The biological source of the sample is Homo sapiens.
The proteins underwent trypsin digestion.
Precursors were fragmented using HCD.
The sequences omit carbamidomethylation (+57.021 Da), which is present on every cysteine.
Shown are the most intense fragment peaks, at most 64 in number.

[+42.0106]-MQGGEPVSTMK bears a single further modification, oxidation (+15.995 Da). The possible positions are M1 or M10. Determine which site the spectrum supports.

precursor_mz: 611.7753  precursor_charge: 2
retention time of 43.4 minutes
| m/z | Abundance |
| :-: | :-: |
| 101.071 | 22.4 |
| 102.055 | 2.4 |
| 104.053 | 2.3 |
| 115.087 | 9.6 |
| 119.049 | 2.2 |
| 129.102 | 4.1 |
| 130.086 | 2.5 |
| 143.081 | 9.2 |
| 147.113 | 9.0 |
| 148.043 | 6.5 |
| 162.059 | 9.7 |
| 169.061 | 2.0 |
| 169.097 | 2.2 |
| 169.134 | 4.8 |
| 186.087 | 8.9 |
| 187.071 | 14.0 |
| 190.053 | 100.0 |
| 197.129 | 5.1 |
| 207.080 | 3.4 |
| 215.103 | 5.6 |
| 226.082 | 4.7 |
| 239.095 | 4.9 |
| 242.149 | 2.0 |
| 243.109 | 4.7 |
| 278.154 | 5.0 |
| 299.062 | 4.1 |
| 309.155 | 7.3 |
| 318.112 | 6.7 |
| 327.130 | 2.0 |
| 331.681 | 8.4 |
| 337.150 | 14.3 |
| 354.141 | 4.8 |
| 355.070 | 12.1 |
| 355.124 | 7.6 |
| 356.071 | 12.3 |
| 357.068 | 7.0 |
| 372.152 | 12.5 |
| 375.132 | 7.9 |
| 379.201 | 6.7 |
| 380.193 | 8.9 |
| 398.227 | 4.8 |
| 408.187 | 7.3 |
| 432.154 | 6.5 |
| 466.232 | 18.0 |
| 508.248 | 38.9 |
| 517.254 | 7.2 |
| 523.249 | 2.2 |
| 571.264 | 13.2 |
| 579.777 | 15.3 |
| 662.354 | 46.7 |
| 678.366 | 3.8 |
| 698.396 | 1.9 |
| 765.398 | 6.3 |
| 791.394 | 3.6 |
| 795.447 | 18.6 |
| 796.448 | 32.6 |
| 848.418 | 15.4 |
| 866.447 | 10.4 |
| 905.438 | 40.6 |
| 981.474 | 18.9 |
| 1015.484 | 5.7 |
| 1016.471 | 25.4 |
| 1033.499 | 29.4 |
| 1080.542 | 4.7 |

The modification resides on M1; written in full, [+42.0106]-M[+15.9949]QGGEPVSTMK. On the basis of b1 at 190.053, y6 at 662.354 and y9 at 905.438, the site that fits is M1, not M10.

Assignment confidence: almost certain, 99%
Peaks accounted for:
ion	m/z
imm. Q	101.07
imm. E	102.06
imm. M	104.05
y1-H2O	129.10
y1-NH3	130.09
y1	147.11
a1	162.06
GE-H2O internal	169.06
PV-CO internal	169.13
QG internal	186.09
GE internal	187.07
b1	190.05
PV internal	197.13
QGG internal	243.11
y2	278.15
b2	318.11
y6^2	331.68
QGGE internal	372.15
b3	375.13
y3	379.20
b4	432.15
y4	466.23
y10-H2O^2	508.25
y10^2	517.25
p-CH4SO^2	579.78
y6	662.35
y7	791.39
y8	848.42
y9	905.44
y10-H2O	1015.48
y10-NH3	1016.47
y10	1033.50